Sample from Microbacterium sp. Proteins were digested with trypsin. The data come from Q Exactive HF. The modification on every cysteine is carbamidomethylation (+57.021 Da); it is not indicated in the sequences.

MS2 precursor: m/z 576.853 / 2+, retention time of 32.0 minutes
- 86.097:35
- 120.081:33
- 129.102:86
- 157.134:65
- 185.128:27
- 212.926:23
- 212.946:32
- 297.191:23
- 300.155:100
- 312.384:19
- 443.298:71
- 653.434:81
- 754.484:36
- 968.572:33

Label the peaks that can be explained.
{"y4": 443.30, "y6": 653.43, "y7": 754.48, "y9": 968.57, "b2": 185.13, "b3": 300.16, "y1-18": 129.10, "a2": 157.13, "int PAK": 297.19, "L/I immonium": 86.10}

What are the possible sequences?
LADVTPIPAKK
Confidence: 99%

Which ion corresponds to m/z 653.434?
At m/z 653.434: y6, corresponding to the last 6 residues (PIPAKK), charge 1+.

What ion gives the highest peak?
m/z 300.155 is due to b3, that is, the first 3 residues (LAD), charge 1+.